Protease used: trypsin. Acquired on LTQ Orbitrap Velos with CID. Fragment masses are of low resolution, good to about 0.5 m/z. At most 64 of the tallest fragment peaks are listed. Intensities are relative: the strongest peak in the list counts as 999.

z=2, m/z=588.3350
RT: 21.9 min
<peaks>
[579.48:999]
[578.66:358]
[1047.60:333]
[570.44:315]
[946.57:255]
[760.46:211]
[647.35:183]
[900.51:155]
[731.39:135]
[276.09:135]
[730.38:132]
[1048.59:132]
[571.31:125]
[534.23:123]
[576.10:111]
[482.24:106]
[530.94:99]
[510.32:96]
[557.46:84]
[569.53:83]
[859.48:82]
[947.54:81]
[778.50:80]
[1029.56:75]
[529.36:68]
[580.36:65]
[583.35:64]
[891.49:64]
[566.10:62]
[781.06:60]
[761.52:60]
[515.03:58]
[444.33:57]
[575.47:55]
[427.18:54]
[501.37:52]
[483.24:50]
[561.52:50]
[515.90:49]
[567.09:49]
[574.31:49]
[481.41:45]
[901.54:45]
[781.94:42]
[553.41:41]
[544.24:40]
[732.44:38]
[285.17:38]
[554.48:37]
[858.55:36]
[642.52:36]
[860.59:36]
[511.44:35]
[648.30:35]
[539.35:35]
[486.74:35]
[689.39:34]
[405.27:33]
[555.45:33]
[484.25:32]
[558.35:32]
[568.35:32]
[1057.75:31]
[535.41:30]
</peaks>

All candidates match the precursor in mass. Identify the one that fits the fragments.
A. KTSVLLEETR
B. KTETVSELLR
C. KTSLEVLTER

KTSVLLEETR (A).

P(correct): 99%
Ions assigned: 276.09 is y2+; 405.27 is y3+; 529.36 is b5+; 534.23 is y4+; 535.41 is y4+ M+1; 579.48 is precursor-H2O++; 642.52 is b6+; 647.35 is y5+; 648.30 is y5+ M+1; 760.46 is y6+; 761.52 is y6+ M+1; 859.48 is y7+; 860.59 is y7+ M+1; 900.51 is b8+; 901.54 is b8+ M+1; 946.57 is y8+; 947.54 is y8+ M+1; 1029.56 is y9-H2O+; 1047.60 is y9+; 1048.59 is y9+ M+1